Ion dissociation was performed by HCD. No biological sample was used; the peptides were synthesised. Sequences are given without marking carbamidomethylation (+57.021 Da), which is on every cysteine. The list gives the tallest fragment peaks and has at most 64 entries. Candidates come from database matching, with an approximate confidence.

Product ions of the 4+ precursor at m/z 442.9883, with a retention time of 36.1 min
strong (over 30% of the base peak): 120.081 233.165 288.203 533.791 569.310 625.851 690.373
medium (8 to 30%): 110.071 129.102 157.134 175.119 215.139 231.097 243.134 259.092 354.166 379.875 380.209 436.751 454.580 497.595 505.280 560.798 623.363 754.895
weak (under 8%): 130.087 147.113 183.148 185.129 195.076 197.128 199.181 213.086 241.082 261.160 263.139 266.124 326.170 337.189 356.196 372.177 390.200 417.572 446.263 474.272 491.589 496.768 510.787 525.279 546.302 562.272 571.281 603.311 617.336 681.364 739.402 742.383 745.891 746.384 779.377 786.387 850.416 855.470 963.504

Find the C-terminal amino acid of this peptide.
The residue is arginine (R).

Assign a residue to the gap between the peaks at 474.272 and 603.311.
gap=129.039; residue=glutamate (E); residue mass=129.043

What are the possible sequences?
FIEELAGHIREGEIR (confidence 99%)

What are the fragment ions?
imm H (110.071), imm F (120.081), internal LA-CO (157.134), y1 (175.119), internal LA (185.129), internal IE-CO (215.139), internal EE-CO (231.097), a2 (233.165), internal EE-H2O (241.082), internal IE (243.134), internal EE (259.092), b2 (261.160), internal AGH (266.124), y2 (288.203), y8^3 (337.189), internal IEE-H2O (354.166), y9^3 (356.196), internal IEE (372.177), y10^3 (379.875), y6^2 (380.209), b3 (390.200), y11^3 (417.572), y7^2 (436.751), y4 (474.272), b9-H2O^2 (496.768), y8^2 (505.280), y9-NH3^2 (525.279), y9^2 (533.791), y10-NH3^2 (560.798), y10^2 (569.310), y5 (603.311), y11-NH3^2 (617.336), y11^2 (625.851), y12-H2O^2 (681.364), y12^2 (690.373), b7-H2O (742.383), y13-H2O^2 (745.891), y13-NH3^2 (746.384), y13^2 (754.895), y7-NH3 (855.470)

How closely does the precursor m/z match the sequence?
Calculation gives m/z 442.9890, hence an error of -1.5 ppm.

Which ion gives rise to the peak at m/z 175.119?
It is y1 at m/z 175.119: the last residue (R), charge 1+.